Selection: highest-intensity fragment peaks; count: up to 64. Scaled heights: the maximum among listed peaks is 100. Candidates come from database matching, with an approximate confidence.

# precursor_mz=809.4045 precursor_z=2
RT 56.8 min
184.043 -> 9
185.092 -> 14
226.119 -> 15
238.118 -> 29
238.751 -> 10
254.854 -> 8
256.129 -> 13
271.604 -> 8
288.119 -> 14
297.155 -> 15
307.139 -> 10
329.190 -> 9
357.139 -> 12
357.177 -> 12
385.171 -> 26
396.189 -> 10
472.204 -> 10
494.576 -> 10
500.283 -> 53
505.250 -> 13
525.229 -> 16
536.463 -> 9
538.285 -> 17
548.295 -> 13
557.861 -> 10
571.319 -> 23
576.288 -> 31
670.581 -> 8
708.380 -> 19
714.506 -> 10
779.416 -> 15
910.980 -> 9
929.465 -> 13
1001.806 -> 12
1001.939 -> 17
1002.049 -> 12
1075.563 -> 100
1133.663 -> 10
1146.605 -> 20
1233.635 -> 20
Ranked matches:
  PSAESAPQAAHAPQQK	99%
Formula: C68H108N22O24; Monoisotopic mass: 1616.7907 Da; Precursor error: +2.3 ppm; Share of listed intensity explained: 69%; Bond coverage: 9 of 15; Protein match: DUF3618 domain-containing protein (CT1769, Q8KBL7); Location: 87-102
Annotated peaks:
- y4, 500.283
- y5, 571.319
- y6, 708.380
- y7, 779.416
- y10, 1075.563
- y10²⁺, 538.285
- y11, 1146.605
- y12, 1233.635
- b2, 185.092
- b3, 256.129
- b4, 385.171
- b5, 472.204
- b3-H2O, 238.118
- b6-H2O, 525.229
- a4, 357.177
- internal-PQ, 226.119
- internal-SAE, 288.119
- internal-APQ, 297.155
- internal-PQAAH, 505.250
- internal-PQAAHA, 576.288

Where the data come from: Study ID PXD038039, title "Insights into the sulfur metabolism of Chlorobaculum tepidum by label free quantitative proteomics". Sample from Chlorobaculum tepidum TLS. Enzyme: trypsin. Peptides were fragmented with HCD.